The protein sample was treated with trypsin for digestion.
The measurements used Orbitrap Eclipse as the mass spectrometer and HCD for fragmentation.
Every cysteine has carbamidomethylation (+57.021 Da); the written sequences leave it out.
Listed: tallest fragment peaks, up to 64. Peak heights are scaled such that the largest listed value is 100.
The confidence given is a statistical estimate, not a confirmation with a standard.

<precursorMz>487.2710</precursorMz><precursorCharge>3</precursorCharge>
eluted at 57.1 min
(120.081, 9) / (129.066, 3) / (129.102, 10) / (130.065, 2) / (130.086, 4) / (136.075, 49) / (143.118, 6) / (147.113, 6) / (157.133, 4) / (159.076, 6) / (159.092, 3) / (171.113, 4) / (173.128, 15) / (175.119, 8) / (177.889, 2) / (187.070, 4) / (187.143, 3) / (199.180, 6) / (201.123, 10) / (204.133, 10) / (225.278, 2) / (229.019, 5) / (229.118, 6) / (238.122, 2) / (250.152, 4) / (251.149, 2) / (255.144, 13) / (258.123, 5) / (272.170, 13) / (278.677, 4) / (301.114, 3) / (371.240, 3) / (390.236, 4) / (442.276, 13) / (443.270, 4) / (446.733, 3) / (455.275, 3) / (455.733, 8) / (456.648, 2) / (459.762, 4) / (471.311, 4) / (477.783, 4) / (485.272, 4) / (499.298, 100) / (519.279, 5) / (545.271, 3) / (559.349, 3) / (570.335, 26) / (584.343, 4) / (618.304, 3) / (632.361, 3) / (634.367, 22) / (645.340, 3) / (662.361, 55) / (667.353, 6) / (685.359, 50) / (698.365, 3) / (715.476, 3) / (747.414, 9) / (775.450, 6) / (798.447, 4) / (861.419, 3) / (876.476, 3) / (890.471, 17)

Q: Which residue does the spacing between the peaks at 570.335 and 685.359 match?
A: Gap: 115.024 | Match: aspartate (D) | Residue mass: 115.027

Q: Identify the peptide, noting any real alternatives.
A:
1. RITQYLDAGGIPR: 99%

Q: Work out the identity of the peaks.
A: 175.119 = y1+, 272.170 = y2+, 442.276 = y4+, 570.335 = y6+, 685.359 = y7+, 798.447 = y8+, 371.240 = b3+, 499.298 = b4+, 250.152 = b4++, 662.361 = b5+, 775.450 = b6+, 890.471 = b7+, 255.144 = y2-NH3+, 667.353 = y7-H2O+, 645.340 = b5-NH3+, 634.367 = a5+, 129.066 = int. AG, 143.118 = int. GI-CO, 159.076 = int. DA-CO, 171.113 = int. GI, 187.070 = int. DA, 201.123 = int. LD-CO, 229.118 = int. LD, 301.114 = int. DAGG, 136.075 = imm(Y)

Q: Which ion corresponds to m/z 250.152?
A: m/z 250.152 is assigned as b4++, that is, the first 4 residues (RITQ), charge 2+.

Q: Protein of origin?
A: Calcium/calmodulin-dependent protein kinase type II subunit alpha (CAMK2A, Q9UQM7), residues 433 to 445.

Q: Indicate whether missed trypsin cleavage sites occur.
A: 1, after R1.